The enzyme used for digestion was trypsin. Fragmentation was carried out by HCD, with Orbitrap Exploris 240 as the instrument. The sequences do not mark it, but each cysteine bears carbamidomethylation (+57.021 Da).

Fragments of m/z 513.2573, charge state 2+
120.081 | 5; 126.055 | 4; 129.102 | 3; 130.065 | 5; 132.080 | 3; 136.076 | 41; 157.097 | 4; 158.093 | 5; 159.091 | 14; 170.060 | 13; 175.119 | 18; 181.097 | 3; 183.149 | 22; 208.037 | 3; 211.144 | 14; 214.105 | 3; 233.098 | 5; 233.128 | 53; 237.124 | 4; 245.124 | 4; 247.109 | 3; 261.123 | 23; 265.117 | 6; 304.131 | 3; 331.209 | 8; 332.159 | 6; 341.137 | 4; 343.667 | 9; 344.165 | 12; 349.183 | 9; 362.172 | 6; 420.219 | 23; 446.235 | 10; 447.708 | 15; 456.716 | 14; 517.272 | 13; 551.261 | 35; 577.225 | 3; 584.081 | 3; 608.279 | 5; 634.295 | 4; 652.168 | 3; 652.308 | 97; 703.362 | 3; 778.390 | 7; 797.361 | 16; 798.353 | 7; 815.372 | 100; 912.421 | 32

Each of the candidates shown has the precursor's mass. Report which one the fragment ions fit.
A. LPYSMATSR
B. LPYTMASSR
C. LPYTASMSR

Final answer: B, LPYTMASSR. Ion matches (b and y): 6 for A, 9 for B and 7 for C.

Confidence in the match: firm
Assigned peaks: Imm-Y (136.08), y1-NH3 (158.09), y1 (175.12), a2 (183.15), b2 (211.14), int PY-CO (233.13), int YT-CO (237.12), y2-NH3 (245.12), int YT-H2O (247.11), int PY (261.12), int YT (265.12), int TMA (304.13), y3-NH3 (332.16), y3 (349.18), int PYT (362.17), y4 (420.22), y8-H2O^2+ (447.71), y8^2+ (456.72), y5 (551.26), y6-H2O (634.30), y6 (652.31), y7-H2O (797.36), y7 (815.37), y8 (912.42)